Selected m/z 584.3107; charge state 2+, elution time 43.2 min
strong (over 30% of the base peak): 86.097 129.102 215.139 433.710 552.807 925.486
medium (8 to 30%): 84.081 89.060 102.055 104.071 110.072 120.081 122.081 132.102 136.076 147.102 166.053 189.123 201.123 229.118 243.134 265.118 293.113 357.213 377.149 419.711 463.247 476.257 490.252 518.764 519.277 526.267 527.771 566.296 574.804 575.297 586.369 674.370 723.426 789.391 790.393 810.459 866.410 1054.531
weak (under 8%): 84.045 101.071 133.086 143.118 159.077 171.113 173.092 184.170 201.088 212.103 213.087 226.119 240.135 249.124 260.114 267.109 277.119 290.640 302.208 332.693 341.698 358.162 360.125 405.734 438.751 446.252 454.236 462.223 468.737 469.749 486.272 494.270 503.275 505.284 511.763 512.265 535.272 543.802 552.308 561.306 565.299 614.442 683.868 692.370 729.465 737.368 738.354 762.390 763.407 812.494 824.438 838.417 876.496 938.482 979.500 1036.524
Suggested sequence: IEDSHRGAIGL - secure, 99%
Mods: none; Chemical formula: C49H82N16O17; Theoretical neutral mass: 1166.6044 Da; Error: +2.1 ppm; Share of listed intensity explained: 45%; Bond coverage: 9 of 10; Taxon: Homo sapiens; Precursor neutral mass: 1166.607 Da
Annotation:
132.10 → y1+
189.12 → y2+
302.21 → y3+
586.37 → y6+
723.43 → y7+
810.46 → y8+
405.73 → y8++
925.49 → y9+
463.25 → y9++
1054.53 → y10+
527.77 → y10++
243.13 → b2+
358.16 → b3+
738.35 → b6+
866.41 → b8+
433.71 → b8++
979.50 → b9+
490.25 → b9++
1036.52 → b10+
518.76 → b10++
171.11 → y2-H2O+
215.14 → a2+
838.42 → a8+
84.05 → imm(E-H2O)
86.10 → imm(L/I)
102.06 → imm(E)
110.07 → imm(H)

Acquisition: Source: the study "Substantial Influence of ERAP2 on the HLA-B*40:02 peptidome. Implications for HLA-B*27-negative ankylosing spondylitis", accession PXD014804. Species sampled: Homo sapiens. Sample conditions: strain: HMy2.C1R transfected with HLA-B*40:02; material: B lymphoblastoid cells; extract: HLA class I-bound peptides (W6/32 immunoaffinity, acid elution). The workflow contained no protease digestion step. Which instrument and fragmentation? Q Exactive and HCD.